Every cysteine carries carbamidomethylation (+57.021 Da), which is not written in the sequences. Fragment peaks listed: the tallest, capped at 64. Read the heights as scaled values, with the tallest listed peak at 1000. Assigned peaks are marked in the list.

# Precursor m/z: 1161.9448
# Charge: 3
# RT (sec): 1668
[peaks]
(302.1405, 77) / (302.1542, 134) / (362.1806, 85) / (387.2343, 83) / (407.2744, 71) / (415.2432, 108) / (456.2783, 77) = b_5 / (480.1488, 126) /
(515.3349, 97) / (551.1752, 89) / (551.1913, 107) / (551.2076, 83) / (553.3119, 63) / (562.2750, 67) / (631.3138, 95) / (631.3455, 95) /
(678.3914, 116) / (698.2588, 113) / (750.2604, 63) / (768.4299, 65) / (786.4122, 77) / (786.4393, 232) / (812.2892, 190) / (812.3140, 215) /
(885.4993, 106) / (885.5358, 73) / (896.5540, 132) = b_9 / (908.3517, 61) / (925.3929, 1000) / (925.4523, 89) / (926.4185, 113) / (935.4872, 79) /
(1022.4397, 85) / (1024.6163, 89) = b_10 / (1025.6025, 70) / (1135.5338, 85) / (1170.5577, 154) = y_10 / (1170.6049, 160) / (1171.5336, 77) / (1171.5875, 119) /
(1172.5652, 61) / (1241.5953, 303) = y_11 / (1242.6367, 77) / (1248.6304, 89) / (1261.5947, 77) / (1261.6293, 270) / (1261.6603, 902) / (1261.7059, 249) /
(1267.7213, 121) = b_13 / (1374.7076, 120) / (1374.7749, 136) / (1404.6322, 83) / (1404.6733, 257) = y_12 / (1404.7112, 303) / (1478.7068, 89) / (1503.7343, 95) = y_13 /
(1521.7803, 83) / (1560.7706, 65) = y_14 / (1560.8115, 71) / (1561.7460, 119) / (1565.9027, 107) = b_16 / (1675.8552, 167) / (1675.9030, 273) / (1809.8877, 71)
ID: LGATLLDVIQSGVANLDSGVGVYAPDAESYTLFK, highly likely, 90%
Modified residues: none; Explained intensity: 15%; Bond coverage: 10 of 33; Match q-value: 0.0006; Neutral mass: 3482.813 Da; Stretches of unproven order: L1-L5, L6-I9, S11-V13, A14-L16, D17-V20, P25-K34

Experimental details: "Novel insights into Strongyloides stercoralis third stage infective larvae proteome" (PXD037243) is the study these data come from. This sample is of Strongyloides stercoralis origin. Peptides were produced with trypsin as the protease. Instrument = TripleTOF 5600.